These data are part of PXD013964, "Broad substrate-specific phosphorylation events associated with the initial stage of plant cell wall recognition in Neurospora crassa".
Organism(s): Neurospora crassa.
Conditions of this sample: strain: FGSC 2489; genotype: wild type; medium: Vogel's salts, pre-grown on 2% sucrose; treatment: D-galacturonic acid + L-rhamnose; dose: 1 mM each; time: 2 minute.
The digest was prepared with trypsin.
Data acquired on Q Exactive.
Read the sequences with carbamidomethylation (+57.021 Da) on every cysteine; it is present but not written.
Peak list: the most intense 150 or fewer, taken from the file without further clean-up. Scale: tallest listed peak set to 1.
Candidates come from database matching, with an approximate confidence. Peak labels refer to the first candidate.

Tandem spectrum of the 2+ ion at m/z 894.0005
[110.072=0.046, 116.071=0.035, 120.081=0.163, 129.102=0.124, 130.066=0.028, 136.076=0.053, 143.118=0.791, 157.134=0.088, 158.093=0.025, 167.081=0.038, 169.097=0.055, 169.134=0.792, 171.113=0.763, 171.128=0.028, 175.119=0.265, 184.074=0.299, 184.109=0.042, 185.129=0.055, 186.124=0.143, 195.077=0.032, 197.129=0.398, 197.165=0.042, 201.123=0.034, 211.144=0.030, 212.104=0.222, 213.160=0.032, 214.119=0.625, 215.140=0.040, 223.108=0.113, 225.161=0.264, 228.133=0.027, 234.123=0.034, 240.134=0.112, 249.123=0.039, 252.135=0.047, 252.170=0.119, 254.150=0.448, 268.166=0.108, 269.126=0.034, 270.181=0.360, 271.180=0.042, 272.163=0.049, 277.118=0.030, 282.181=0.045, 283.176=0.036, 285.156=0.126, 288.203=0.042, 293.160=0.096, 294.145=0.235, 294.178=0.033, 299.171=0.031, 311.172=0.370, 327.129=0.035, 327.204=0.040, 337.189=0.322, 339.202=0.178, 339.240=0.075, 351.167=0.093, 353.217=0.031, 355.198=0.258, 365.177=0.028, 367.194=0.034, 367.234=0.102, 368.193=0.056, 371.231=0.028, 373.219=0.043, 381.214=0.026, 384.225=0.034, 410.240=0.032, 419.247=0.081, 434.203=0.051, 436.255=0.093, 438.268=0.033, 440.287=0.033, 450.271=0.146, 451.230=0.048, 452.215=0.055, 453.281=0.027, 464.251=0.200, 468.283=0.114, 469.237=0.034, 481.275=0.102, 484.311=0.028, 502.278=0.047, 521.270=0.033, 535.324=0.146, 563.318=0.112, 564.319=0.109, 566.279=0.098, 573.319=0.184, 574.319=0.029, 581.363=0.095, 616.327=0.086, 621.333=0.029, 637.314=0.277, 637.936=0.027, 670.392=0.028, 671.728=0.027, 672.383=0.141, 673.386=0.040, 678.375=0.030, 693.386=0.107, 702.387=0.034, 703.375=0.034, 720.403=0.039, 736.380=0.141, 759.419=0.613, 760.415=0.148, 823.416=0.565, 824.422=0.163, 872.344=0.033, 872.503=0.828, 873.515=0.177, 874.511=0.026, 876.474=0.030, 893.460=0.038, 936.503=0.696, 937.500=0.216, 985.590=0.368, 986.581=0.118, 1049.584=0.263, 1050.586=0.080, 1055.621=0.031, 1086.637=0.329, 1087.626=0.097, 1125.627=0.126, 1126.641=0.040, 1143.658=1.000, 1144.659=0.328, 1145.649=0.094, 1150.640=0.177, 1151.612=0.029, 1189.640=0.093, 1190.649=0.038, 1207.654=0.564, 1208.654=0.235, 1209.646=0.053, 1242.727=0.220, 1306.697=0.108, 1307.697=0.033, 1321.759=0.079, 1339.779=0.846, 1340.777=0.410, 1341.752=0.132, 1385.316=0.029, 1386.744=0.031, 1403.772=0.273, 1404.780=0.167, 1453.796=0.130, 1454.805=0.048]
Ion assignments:
mz,ion
175.12,y1 +R
288.20,y2 +L
419.25,y3 +M
566.28,y4 +M[Oxidation]
637.31,y5 +A
736.38,y6 +V
823.42,y7 +S
936.50,y8 +L
1049.58,y9 +I
1150.64,y10 +T
1207.65,y11 +G
1403.77,y13 +PV
702.39,y13(2+)
759.42,y14(2+) +N
171.11,b2 +GI
270.18,b3 +V
384.23,b4 +N
481.28,b5 +P
158.09,y1-NH3
271.18,y2-NH3
502.28,y4-CH4SO
573.32,y5-CH4SO
672.38,y6-CH4SO
872.50,y8-CH4SO
985.59,y9-CH4SO
1086.64,y10-CH4SO
1143.66,y11-CH4SO
1189.64,y11-H2O
1242.73,y12-CH4SO
1339.78,y13-CH4SO
1386.74,y13-NH3
670.39,y13-CH4SO(2+)
693.39,y13-H2O(2+)
252.17,b3-H2O
367.19,b4-NH3
464.25,b5-NH3
563.32,b6-NH3
720.40,b8-H2O
143.12,a2
453.28,a5
254.15,internal-PVG
272.16,internal-GTI
311.17,internal-VNP
327.20,internal-IVN
355.20,internal-PVGT
368.19,internal-NPVG
371.23,internal-VGTI
410.24,internal-VNPV
468.28,internal-PVGTI
581.36,internal-PVGTIL
574.32,y5-CH4SO isotope
673.39,y6-CH4SO isotope
824.42,y7 isotope
937.50,y8 isotope
1050.59,y9 isotope
1144.66,y11-CH4SO isotope
1190.65,y11-H2O isotope
1208.65,y11 isotope
1340.78,y13-CH4SO isotope
1404.78,y13 isotope
Hits: {"GIVNPVGTILSVAM[Oxidation]MLR": 0.90, "GIVNPVGTILSVAMM[Oxidation]LR": 0.10}
Formula: C78H139N21O22S2
Calculated monoisotopic mass: 1785.9845 Da
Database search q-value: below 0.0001